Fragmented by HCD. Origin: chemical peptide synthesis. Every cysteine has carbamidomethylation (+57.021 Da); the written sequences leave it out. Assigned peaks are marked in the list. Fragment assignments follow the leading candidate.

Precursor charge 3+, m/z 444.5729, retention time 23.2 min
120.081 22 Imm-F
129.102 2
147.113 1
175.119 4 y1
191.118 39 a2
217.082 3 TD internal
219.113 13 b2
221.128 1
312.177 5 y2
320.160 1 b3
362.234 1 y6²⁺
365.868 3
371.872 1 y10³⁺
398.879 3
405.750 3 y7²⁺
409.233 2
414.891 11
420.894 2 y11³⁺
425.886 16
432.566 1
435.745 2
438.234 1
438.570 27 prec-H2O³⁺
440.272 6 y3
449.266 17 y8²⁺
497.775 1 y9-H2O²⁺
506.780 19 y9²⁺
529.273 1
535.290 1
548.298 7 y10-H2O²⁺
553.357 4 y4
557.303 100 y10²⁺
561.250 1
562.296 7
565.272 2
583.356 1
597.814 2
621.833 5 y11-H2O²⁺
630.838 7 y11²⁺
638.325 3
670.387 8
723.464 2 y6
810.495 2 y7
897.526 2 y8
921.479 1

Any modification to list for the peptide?
Nope.

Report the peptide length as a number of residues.
The peptide is 12 residues long.

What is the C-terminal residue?
R = arginine.

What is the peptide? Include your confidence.
AFTDSSGLIKHR (prob. 0.99)